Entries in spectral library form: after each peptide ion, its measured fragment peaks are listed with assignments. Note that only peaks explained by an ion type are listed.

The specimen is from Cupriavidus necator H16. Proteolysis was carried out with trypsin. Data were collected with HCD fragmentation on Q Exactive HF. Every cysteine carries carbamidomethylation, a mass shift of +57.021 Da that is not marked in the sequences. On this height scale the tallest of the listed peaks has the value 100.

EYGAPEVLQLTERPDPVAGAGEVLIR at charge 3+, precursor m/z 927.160
199.11: 4 "internal PE-CO"
227.10: 17 "internal PE"
265.12: 16 "a2"
275.10: 24 "b2-H2O"
292.13: 1 "internal YGA"
293.11: 5 "b2"
326.17: 13 "internal PEV"
332.12: 20 "b3-H2O"
350.13: 18 "b3"
393.18: 4 "a4"
403.16: 5 "b4-H2O"
421.17: 5 "b4"
439.26: 4 "internal PEVL"
500.36: 2 "y4"
541.32: 1 "y11(2+)"
567.31: 3 "internal PEVLQ"
629.26: 3 "b6-H2O"
680.40: 1 "internal PEVLQL"
686.42: 2 "y6"
725.41: 4 "y14(2+)"
728.32: 2 "b7-H2O"
746.33: 1 "b7"
757.46: 1 "y7"
789.93: 3 "y15(2+)"
814.48: 5 "y8"
840.46: 12 "y16(2+)"
885.52: 7 "y9"
897.00: 13 "y17(2+)"
952.02: 2 "y18-H2O(2+)"
952.52: 3 "y18-NH3(2+)"
961.03: 21 "y18(2+)"
1017.57: 26 "y19(2+)"
1067.11: 16 "y20(2+)"
1081.64: 36 "y11"
1131.63: 6 "y21(2+)"
1171.15: 1 "y22-H2O(2+)"
1171.65: 4 "y22-NH3(2+)"
1180.15: 100 "y22(2+)"
1215.67: 3 "y23(2+)"
1244.18: 16 "y24(2+)"
1293.72: 4 "y13"
Chance of being right: 99%